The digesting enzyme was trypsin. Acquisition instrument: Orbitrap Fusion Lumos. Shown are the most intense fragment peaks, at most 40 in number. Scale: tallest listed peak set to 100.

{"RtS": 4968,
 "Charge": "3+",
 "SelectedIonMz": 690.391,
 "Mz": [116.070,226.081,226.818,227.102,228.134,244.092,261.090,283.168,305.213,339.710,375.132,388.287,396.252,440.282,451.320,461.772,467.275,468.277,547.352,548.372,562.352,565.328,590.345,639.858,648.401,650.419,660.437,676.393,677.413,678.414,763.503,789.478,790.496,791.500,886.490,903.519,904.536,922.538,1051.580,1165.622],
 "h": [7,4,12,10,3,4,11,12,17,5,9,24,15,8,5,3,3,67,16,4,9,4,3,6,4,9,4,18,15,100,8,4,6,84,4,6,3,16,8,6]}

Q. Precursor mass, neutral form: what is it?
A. 2068.151 Da, calculated as (m/z − 1.00728) × 3.

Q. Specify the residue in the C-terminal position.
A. Proline [P].

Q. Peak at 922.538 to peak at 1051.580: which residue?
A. Peak-to-peak difference 129.042; matches glutamate (E), residue mass 129.043.

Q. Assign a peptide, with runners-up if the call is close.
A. (tmtpro)-YPLIMENLNK(tmtpro)EP
Estimated confidence: near certain

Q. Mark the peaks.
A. 116.070 (y1), 226.081 (int(EN-18)), 227.102 (y2-18), 228.134 (int(NL)), 244.092 (int(EN)), 261.090 (int(ME)), 305.213 (tag ion), 375.132 (int(MEN)), 440.282 (a1), 468.277 (b1), 547.352 (int(NK(tmtpro))), 562.352 (int(K(tmtpro)E)), 565.328 (b2), 650.419 (a3), 660.437 (int(LNK(tmtpro))), 676.393 (int(NK(tmtpro)E)), 677.413 (y3), 678.414 (b3), 763.503 (a4), 789.478 (int(LNK(tmtpro)E)), 791.500 (b4), 904.536 (y5), 922.538 (b5), 1051.580 (b6), 1165.622 (b7)

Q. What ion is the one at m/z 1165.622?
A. Assignment for m/z 1165.622: b7, i.e. the first 7 residues (YPLIMEN), charge 1+.